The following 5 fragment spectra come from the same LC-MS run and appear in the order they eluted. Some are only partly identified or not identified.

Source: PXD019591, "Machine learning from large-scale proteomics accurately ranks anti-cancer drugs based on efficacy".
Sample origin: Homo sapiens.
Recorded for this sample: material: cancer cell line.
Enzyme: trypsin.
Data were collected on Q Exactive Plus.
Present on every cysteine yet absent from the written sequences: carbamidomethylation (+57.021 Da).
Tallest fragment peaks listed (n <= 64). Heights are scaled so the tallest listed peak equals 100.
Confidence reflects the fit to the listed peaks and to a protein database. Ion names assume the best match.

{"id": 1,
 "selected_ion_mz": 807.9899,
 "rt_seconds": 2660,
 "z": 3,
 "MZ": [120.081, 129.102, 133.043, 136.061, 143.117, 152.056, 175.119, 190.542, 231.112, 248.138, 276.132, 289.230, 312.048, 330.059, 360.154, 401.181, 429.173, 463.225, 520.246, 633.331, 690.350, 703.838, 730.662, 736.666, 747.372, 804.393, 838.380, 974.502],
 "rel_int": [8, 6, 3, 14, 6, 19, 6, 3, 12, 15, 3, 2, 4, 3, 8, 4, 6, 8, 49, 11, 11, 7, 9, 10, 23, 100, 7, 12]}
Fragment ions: {"y(1)": 175.12, "y(5)": 463.23, "y(6)": 520.25, "y(7)": 633.33, "y(8)": 690.35, "y(9)": 747.37, "y(10)": 804.39, "y(12)": 974.50, "y(16)++": 703.84, "b(2)": 276.13, "b(3)-NH3": 360.15, "a(2)": 248.14, "imm. F": 120.08, "imm. C(cam)": 133.04}
Assignment: QFTSS(+79.97)S(+79.97)SMKGSCGIGGGIGGGSSR (15%); alternatively QFTS(+79.97)SS(+79.97)SMKGSCGIGGGIGGGSSR (10%); alternatively QFTS(+79.97)S(+79.97)SSMKGSCGIGGGIGGGSSR (10%); alternatively QFTSSS(+79.97)S(+79.97)MKGSCGIGGGIGGGSSR (10%)

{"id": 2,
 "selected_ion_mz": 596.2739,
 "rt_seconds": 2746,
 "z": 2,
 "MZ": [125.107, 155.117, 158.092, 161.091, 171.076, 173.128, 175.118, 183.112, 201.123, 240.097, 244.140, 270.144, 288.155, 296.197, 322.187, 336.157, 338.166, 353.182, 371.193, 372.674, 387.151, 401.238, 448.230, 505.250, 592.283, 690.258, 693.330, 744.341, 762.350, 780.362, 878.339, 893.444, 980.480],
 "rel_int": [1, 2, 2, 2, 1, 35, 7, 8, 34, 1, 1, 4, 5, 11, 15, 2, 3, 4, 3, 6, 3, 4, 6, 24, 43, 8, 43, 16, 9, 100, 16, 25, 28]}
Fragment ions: {"y(1)": 175.12, "y(2)": 322.19, "y(6)": 690.26, "y(8)": 878.34, "b(2)": 201.12, "b(4)": 401.24, "y(1)-NH3": 158.09, "y(4)-H3PO4": 448.23, "y(5)-H3PO4": 505.25, "y(6)-H3PO4": 592.28, "y(7)-H3PO4": 693.33, "y(7)-H2O++": 387.15, "y(8)-H3PO4": 780.36, "y(9)-H3PO4": 893.44, "y(10)-H3PO4": 980.48, "b(2)-H2O": 183.11, "b(3)-H2O": 296.20, "a(2)": 173.13, "SIS-H2O internal": 270.14, "SIS internal": 288.16}
Assignment: ISISTSGGS(+79.97)FR (98%)

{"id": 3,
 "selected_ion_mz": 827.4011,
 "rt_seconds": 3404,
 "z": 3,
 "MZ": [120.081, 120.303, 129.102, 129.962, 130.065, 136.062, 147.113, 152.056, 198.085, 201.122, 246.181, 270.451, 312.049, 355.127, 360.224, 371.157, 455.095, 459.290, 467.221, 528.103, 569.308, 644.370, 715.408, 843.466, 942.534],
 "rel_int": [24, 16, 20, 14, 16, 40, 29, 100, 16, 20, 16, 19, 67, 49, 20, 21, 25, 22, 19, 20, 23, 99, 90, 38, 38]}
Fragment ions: {"y(1)": 147.11, "y(2)": 246.18, "y(3)": 360.22, "y(4)": 459.29, "y(6)": 644.37, "y(7)": 715.41, "y(8)": 843.47, "y(9)": 942.53, "y(1)-H2O": 129.10, "LS internal": 201.12, "PSAD internal": 371.16}
Assignment: TTDLSIQS(+79.97)PSADLEVQAGQVNVK (45%); alternatively TTDLS(+79.97)IQSPSADLEVQAGQVNVK (15%); alternatively TTDLSIQSPS(+79.97)ADLEVQAGQVNVK (10%); alternatively T(+79.97)TDLSIQSPSADLEVQAGQVNVK (10%)

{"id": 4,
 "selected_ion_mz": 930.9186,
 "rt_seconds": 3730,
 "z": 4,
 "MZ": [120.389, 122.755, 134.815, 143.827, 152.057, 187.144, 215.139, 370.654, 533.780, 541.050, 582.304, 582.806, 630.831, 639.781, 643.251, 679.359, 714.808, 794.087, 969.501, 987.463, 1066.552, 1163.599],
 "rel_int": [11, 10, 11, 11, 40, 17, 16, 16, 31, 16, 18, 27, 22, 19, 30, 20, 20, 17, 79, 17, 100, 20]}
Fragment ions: none made
Assignment: unidentified

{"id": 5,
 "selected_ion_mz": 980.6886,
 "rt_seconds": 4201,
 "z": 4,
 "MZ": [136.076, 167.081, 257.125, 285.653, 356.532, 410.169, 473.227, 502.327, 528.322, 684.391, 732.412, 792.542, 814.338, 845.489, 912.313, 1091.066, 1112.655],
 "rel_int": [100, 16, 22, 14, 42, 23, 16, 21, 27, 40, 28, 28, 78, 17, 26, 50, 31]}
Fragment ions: {"y(4)": 502.33, "y(6)": 732.41, "y(7)": 845.49, "y(9)++": 528.32, "y(10)": 1112.66, "y(13)++": 684.39, "y(21)-H3PO4++": 1091.07, "QQ internal": 257.13, "imm. Y": 136.08}
Assignment: TFQQIQEEEDDDYPGSYS(+79.97)PQDPSAGPLLTEELIK (40%); alternatively TFQQIQEEEDDDYPGS(+79.97)YSPQDPSAGPLLTEELIK (10%); alternatively TFQQIQEEEDDDYPGSY(+79.97)SPQDPSAGPLLTEELIK (5%)